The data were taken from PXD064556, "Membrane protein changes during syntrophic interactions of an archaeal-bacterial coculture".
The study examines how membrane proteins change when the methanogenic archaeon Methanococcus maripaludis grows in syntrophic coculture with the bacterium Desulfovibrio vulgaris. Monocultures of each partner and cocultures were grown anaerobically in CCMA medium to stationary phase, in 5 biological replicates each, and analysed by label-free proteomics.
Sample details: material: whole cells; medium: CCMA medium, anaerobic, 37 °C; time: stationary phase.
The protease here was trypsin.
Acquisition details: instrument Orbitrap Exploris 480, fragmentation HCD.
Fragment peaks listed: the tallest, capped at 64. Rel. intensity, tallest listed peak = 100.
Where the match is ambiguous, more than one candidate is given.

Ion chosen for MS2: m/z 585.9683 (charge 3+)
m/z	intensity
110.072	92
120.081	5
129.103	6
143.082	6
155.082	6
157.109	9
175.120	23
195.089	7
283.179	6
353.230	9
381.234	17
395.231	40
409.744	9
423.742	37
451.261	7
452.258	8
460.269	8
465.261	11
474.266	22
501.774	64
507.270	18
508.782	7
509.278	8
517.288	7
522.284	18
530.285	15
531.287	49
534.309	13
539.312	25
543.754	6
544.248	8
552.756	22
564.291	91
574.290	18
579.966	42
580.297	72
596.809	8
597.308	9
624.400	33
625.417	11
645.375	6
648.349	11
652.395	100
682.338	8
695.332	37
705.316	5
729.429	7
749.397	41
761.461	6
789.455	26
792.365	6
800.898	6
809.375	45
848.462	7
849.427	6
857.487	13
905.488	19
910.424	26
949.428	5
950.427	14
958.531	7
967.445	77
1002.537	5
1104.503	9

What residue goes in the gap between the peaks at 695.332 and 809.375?
The distance between the peaks is 114.043, which fits the residue mass of asparagine (N), 114.043.

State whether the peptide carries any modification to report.
No, none.

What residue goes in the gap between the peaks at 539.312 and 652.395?
Taking the difference yields 113.083, in agreement with leucine or isoleucine (L/I), residue mass 113.084.

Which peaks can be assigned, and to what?
y1 +R (175.120), y5 (507.270), y6 +G (564.291), y7 +M (695.332), y8 +N (809.375), y9 +T (910.424), y10 +G (967.445), y11 +H (1104.503), y11++ (552.756), b3 +RPV (353.230), b4 +W (539.312), b5 +L (652.395), b6 +H (789.455), b6++ (395.231), b7++ +G (423.742), b8++ +T (474.266), b9++ +N (531.287), b10++ +M (596.809), b13++ +GGG (682.338), y1-H2O (157.109), y10-H2O (949.428), y10-NH3 (950.427), y11-H2O++ (543.754), y11-NH3++ (544.248), b4-NH3 (522.284), b8-H2O++ (465.261), a5 (624.400), a6 (761.461), prec-H2O+++ (579.966), prec-NH3+++ (580.297), internal HG (195.089), immonium H (110.072), immonium F (120.081), b10++ 13C (597.308)

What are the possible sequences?
RPVWLHGTNMGGGFAR
Estimated probability: 99%
Probable co-eluting peptide: LGPGVTNPYVR, charge 2, m/z 586.83; its peaks: y4 (534.309), y5 (648.349), y6 (749.397), y7 (848.462), y8 (905.488), y9 (1002.537)